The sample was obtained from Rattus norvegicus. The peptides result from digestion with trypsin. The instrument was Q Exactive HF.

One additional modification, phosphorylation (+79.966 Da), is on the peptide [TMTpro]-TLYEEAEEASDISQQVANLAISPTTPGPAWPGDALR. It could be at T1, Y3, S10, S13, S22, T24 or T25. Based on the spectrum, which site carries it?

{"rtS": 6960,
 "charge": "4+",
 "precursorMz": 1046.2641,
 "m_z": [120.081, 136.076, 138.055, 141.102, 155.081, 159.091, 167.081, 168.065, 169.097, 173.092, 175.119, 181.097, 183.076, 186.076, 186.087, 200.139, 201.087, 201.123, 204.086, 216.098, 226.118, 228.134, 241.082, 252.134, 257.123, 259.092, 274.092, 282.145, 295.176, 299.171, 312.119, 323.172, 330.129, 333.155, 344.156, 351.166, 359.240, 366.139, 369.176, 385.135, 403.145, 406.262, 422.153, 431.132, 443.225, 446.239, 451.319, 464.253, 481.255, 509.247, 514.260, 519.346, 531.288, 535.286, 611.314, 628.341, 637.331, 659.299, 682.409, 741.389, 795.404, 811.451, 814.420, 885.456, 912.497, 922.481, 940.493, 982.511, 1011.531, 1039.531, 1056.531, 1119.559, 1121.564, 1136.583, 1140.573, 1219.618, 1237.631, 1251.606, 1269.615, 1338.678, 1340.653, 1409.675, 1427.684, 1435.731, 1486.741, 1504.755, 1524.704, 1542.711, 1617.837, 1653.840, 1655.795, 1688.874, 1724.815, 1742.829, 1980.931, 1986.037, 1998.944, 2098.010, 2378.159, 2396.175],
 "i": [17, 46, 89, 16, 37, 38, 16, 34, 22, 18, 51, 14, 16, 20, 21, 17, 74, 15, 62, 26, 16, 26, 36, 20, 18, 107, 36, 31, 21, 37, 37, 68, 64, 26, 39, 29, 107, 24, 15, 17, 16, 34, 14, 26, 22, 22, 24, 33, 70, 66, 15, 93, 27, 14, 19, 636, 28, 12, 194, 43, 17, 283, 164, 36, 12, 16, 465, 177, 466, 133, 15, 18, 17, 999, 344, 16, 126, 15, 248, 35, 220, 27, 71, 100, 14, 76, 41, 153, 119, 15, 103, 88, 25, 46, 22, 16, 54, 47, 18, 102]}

The observation of y13 at 1338.678 and y14 at 1435.731 is consistent with S22 and inconsistent with T24. The evidence from y12 at 1237.631, y13 at 1338.678 and y14 at 1435.731 fits S22 and not T25. Judged by b15 at 1998.944, b16 at 2098.010 and b19 at 2396.175, the fit is to S22 and not to S13. site: S22 | peptide: [TMTpro]-TLYEEAEEASDISQQVANLAIS[Phospho]PTTPGPAWPGDALR.

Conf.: 0.99
Fragment ions:
136.076 Imm-Y
141.102 int PA-28
155.081 int PG
159.091 Imm-W
169.097 int PA
173.092 int EA-28
175.119 y1
183.076 int EA-18
186.087 int AN
200.139 int QV-28
201.087 int EA
201.123 int IS
216.098 int SQ
226.118 int GPA
228.134 int QV
241.082 int EE-18
252.134 int PGP
257.123 int QQ
259.092 int EE
299.171 int QVA
312.119 int EEA-18
323.172 int PGPA
330.129 int EEA
344.156 int SQQ
359.240 y3
403.145 int EASD
406.262 b1
422.153 int YEE
443.225 int SQQV
509.247 int PGPAW
514.260 y5-17
519.346 b2
531.288 y5
611.314 y6-17
628.341 y6
682.409 b3
811.451 b4
814.420 y7
885.456 y8
912.497 a5
922.481 b5-18
940.493 b5
982.511 y9
1011.531 b6
1039.531 y10
1119.559 y11-17
1136.583 y11
1140.573 b7
1219.618 y12-18
1237.631 y12
1251.606 b8-18
1269.615 b8
1338.678 y13
1340.653 b9
1409.675 b10-18
1427.684 b10
1435.731 y14
1504.755 y15-98
1524.704 b11-18
1542.711 b11
1617.837 y16-98
1655.795 b12
1688.874 y17-98
1724.815 b13-18
1742.829 b13
1980.931 b15-18
1998.944 b15
2098.010 b16
2378.159 b19-18
2396.175 b19